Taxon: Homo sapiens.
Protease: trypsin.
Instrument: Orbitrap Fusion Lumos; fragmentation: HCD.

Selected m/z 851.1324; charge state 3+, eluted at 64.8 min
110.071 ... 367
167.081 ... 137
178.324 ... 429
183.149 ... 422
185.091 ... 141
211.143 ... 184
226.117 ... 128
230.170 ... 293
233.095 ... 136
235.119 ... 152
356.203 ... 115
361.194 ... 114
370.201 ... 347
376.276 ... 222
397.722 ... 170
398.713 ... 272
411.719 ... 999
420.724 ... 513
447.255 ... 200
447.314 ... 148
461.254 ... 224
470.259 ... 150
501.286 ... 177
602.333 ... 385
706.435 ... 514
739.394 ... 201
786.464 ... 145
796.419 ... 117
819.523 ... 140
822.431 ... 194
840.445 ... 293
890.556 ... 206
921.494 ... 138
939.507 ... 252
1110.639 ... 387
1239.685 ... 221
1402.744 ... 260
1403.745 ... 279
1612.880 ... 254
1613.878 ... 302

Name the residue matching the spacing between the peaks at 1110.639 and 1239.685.
gap=129.046; residue=glutamate (E); residue mass=129.043

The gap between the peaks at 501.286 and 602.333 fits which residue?
Gap 101.047: threonine (T), residue mass 101.048.

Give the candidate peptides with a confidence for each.
(+229.16)-DGVTHTVPIYEGYALPHAILR
Conf.: 0.99
Other possibilities: none found

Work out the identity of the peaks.
ion	m/z
b6-H2O++	411.72
y6+	706.44
b6++	420.72
internal PI-CO	183.15
y10+	1110.64
b4+	602.33
Imm-H	110.07
b5++	370.20
y14+ M+1	1613.88
tag ion	230.17
b6+	840.45
y12+ M+1	1403.75
y12+	1402.74
y14+	1612.88
b7+	939.51
b7-H2O++	461.25
y11+	1239.69
y8+	890.56
b5+	739.39
b6-H2O+	822.43
internal PI	211.14
b3+	501.29
internal PH	235.12
b7++	470.26
y7+	819.52
b7-H2O+	921.49
b5-H2O++	361.19